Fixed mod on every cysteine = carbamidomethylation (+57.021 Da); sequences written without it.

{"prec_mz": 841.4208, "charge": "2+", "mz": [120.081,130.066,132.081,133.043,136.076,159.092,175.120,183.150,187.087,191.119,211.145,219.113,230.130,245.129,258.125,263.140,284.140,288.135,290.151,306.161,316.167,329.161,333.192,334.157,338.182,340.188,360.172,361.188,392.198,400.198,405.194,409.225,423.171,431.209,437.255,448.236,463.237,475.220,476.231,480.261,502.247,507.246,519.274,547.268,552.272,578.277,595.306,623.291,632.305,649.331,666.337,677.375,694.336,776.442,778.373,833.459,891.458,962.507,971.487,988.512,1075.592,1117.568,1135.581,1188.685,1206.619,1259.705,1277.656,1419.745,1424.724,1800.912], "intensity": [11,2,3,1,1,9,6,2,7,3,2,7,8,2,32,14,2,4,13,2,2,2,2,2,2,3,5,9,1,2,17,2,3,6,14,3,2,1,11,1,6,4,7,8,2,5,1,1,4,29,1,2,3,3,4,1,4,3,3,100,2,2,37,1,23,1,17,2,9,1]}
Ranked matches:
* AWFAAFPLEPDVYR: 99%
Modified residues: none; Precursor error: -1.8 ppm; Bonds covered: 11 of 13; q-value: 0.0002; From protein: Pentachlorophenol 4-monooxygenase (pcpB4, A0ABY3YST9); Position in protein: 210-223; Organism: Streptomyces rimosus
Peak labels:
* 120.081 = immonium F
* 136.076 = immonium Y
* 159.092 = immonium W
* 175.120 = y1
* 183.150 = int PL-28
* 191.119 = int FA-28
* 211.145 = int PL
* 219.113 = int FA
* 230.130 = a2
* 245.129 = int FP
* 258.125 = b2
* 263.140 = int VY
* 290.151 = int FAA
* 306.161 = int WF-28
* 316.167 = int AFP
* 334.157 = int WF
* 338.182 = y2
* 340.188 = int PLE
* 405.194 = b3
* 437.255 = y3
* 448.236 = a4
* 475.220 = int PDVY
* 476.231 = b4
* 519.274 = a5
* 547.268 = b5
* 552.272 = int PLEPD
* 632.305 = y5-17
* 649.331 = y5
* 666.337 = a6
* 694.336 = b6
* 778.373 = y6
* 891.458 = y7
* 971.487 = y8-17
* 988.512 = y8
* 1117.568 = y9-18
* 1135.581 = y9
* 1206.619 = y10
* 1277.656 = y11
* 1424.724 = y12

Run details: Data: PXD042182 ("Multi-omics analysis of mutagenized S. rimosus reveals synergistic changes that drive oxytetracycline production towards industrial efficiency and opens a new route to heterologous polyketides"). The material is from Streptomyces rimosus subsp. rimosus. The proteins underwent trypsin digestion. Mass spectrometer used: Q Exactive HF. Fragments with a clear isotope pattern were recalculated as singly charged ions.